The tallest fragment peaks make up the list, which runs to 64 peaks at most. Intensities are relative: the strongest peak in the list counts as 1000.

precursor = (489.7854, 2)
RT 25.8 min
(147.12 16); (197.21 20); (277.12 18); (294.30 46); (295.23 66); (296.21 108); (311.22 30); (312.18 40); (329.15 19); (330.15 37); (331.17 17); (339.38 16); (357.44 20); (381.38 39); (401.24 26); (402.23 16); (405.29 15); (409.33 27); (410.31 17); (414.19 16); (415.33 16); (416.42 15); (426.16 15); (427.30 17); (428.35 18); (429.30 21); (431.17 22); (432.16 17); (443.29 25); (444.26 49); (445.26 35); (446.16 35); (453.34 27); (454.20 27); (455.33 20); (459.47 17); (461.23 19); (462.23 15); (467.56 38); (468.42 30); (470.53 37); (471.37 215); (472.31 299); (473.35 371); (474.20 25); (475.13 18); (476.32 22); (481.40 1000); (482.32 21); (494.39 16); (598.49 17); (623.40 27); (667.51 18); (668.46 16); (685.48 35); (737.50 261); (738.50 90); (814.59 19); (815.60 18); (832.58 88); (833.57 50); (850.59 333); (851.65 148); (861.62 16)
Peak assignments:
mz,ion
294.30,y2
381.38,y3
476.32,y4-H2O
623.40,y5
685.48,b6
737.50,y6
738.50,y6 isotope
832.58,b7
850.59,y7
851.65,y7 isotope
Plausible peptides:
- KLNELSFK [0.90]
PTMs: none
Chemical formula: C45H75N11O13
Mass error: +1.7 ppm
Explained intensity: 26%
Precursor neutral mass: 977.556 Da

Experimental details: Sample source (organism): Homo sapiens. Sample conditions: material: blood serum. The peptides come from proteins digested with trypsin. The measurements were made on LTQ Orbitrap Velos. Fragment masses are of low resolution, good to about 0.5 m/z.